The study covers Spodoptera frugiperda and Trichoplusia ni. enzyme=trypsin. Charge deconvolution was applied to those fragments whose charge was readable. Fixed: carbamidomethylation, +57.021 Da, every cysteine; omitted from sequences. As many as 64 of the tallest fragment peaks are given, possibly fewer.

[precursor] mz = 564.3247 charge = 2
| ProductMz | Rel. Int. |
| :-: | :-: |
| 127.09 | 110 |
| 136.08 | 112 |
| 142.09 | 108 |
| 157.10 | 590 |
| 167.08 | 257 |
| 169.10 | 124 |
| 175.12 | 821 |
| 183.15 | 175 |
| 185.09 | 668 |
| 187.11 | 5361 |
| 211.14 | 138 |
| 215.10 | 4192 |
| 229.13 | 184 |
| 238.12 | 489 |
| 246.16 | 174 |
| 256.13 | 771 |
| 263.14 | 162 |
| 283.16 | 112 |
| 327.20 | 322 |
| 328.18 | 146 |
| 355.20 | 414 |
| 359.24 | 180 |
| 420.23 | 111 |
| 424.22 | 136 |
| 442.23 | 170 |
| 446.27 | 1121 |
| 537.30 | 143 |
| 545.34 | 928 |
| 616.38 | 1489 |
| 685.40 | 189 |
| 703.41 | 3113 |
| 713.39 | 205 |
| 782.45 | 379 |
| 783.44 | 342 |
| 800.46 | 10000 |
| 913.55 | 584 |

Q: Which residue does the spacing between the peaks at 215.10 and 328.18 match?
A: The step is 113.08; leucine or isoleucine (L/I) has residue mass 113.08 and matches it.

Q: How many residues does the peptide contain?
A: A total of 11 residues.

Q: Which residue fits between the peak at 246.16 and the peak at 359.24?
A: Spacing 113.08 -> leucine or isoleucine (L/I), residue mass 113.08.

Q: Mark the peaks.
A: 175.12 (y1+ +R); 246.16 (y2+ +A); 359.24 (y3+ +I); 446.27 (y4+ +S); 545.34 (y5+ +V); 616.38 (y6+ +A); 703.41 (y7+ +S); 800.46 (y8+ +P); 913.55 (y9+ +L); 215.10 (b2+ +DV); 328.18 (b3+ +L); 229.13 (y2-NH3+); 685.40 (y7-H2O+); 782.45 (y8-H2O+); 783.44 (y8-NH3+); 187.11 (a2+); 157.10 (PS-CO internal); 167.08 (PS-H2O internal); 183.15 (LP-CO internal); 185.09 (PS internal); 211.14 (LP internal); 238.12 (PSA-H2O internal); 256.13 (PSA internal); 355.20 (PSAV internal); 442.23 (PSAVS internal)

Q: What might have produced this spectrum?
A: DVLPSAVSIAR
Assignment confidence: secure, 99%